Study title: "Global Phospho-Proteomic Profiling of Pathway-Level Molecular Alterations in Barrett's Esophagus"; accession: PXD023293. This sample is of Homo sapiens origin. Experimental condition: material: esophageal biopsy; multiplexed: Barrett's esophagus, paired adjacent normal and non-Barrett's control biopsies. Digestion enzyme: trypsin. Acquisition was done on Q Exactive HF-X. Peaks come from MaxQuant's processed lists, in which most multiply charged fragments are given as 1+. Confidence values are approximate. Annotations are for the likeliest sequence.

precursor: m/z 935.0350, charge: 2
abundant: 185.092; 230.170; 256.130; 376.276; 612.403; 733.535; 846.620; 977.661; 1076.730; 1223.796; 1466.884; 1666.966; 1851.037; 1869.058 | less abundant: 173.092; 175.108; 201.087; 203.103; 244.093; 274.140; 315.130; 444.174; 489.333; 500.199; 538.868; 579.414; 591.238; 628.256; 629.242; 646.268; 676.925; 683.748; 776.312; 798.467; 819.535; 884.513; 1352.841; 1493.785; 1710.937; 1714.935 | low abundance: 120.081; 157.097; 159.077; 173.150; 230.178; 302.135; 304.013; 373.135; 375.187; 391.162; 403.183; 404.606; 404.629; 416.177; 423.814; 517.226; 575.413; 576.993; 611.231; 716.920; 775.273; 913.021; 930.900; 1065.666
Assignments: 376.276 (y1), 733.535 (y2), 846.620 (y3), 977.661 (y4), 1076.730 (y5), 1223.796 (y6), 612.403 (y6++), 1352.841 (y7), 676.925 (y7++), 1466.884 (y8), 798.467 (y9++), 1666.966 (y10), 884.513 (y11++), 203.103 (b2), 274.140 (b3), 403.183 (b4), 517.226 (b5), 646.268 (b6), 1493.785 (b11), 185.092 (b2-H2O), 256.130 (b3-H2O), 500.199 (b5-NH3), 628.256 (b6-H2O), 629.242 (b6-NH3), 776.312 (b7-NH3), 175.108 (a2), 375.187 (a4), 1869.058 (p), 173.092 (internal TA), 201.087 (internal AE), 244.093 (internal EN), 302.135 (internal TAE), 315.130 (internal AEN), 373.135 (internal ENE), 391.162 (internal NEF), 416.177 (internal TAEN), 444.174 (internal AENE), 120.081 (immonium F), 230.170 (tag ion)
Sequence: TTAENEFVMLK(+229.16)K(+229.16)
Conf.: 0.99
Competing matches: -
Share of listed intensity explained: 82%
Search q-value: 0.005
Protein match: Keratin, type II cytoskeletal 5 (KRT5, P13647)
Measured neutral mass: 1868.055 Da
Residues the ladder does not order: none